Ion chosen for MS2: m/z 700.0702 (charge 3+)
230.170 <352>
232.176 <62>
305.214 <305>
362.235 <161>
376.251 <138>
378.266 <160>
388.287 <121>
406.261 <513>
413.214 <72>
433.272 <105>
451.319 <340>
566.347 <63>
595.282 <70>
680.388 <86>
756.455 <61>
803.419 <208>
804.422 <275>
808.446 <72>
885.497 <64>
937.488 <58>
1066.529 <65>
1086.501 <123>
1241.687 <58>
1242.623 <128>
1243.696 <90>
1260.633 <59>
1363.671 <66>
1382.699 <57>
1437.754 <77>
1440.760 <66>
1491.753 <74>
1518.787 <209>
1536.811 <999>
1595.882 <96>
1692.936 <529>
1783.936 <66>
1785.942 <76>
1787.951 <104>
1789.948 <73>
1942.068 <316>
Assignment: [TMTpro]-TPPK[TMTpro]EEQNDK[TMTpro] (99%)
Monoisotopic mass: 2097.1888 Da
Mass error: +0.0 ppm
Intensity explained: 36%
Bond coverage: 8 of 9
Protein's organism: Mus musculus
Fragment matches: y1 451.319; y2 566.347; y3 680.388; y4 808.446; y5 937.488; y6 1066.529; y8 1595.882; y9 1692.936; b1 406.261; a1 378.266; int. PPK[TMTpro]E 756.455; int. PPK[TMTpro]EE 885.497; intact tag 305.214

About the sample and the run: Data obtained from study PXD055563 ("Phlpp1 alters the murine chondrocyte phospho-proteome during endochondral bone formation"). Origin (species): Mus musculus. Experimental condition: material: chondrocytes; extract: total protein (unenriched); fraction: 03. The proteins were cleaved with trypsin. MS/MS acquired on Orbitrap Fusion Lumos.